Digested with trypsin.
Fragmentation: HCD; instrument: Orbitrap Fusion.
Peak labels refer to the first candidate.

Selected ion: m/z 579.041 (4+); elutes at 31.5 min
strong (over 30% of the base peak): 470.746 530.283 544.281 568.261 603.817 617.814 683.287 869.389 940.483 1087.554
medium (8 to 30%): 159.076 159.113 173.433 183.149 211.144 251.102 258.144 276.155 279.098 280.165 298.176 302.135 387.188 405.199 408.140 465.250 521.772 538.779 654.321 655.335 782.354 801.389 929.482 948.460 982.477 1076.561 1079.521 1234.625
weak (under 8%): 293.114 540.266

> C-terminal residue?
Lysine, symbol K.

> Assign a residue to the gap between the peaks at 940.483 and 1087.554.
They sit 147.071 apart, and that matches phenylalanine (F) (residue mass 147.068).

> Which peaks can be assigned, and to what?
159.08 is b2, 183.15 is int. PL-28, 211.14 is int. PL, 251.10 is int. DY-28, 258.14 is y2-18, 276.16 is y2, 279.10 is int. DY, 280.17 is int. PLS-18, 293.11 is int. YE, 298.18 is int. PLS, 302.14 is int. SVD, 387.19 is y3-18, 405.20 is y3, 408.14 is int. DYE, 470.75 is b9^2+, 540.27 is y9^2+, 544.28 is b10^2+, 568.26 is y4, 617.81 is b11^2+, 654.32 is int. PRDGID, 683.29 is y5, 782.35 is y6, 801.39 is y13^2+, 869.39 is y7, 940.48 is b9, 982.48 is y8, 1079.52 is y9, 1087.55 is b10, 1234.63 is b11

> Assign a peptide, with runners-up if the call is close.
SAKPRDGIDFFPLSVDYEEK (confident)